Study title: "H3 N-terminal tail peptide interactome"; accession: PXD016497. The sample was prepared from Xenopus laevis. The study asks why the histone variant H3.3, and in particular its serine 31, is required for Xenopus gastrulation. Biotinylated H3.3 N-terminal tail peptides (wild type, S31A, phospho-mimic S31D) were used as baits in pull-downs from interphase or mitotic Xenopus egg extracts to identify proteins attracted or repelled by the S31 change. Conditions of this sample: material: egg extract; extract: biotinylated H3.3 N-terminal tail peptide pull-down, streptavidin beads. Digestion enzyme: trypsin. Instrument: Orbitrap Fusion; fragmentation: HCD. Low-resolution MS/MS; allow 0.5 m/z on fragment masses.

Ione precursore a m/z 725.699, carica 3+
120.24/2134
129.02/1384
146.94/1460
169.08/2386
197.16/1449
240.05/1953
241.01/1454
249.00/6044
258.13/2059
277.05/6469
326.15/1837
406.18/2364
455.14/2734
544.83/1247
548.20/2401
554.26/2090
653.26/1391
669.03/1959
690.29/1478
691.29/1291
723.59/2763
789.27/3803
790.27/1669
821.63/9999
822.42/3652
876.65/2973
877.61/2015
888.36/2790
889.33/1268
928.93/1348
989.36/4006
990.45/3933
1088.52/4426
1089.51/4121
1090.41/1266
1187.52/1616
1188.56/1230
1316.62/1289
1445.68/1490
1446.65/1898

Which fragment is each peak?
690.29: y5
789.27: y6
888.36: y7
989.36: y8
1088.52: y9
544.83: y9²⁺
1187.52: y10
1316.62: y11
1445.68: y12
723.59: y12²⁺
821.63: y14²⁺
548.20: y14³⁺
277.05: b2
406.18: b3
249.00: a2
790.27: y6+i
889.33: y7+i
1188.56: y10+i

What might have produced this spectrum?
FEEQPVEEVVTVVEEKER
ID confidence: firm, 99%

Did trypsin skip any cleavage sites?
No cut occurred after K16, so the count is 1.

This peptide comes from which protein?
Staphylococcal nuclease domain-containing protein (snd1.L, A0A8J0ULR2), residues 658 to 675; number of other genes with the same peptide: 1.

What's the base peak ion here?
The ion at m/z 821.63 is y14²⁺, corresponding to the last 14 residues (PVEEVVTVVEEKER), charge 2+.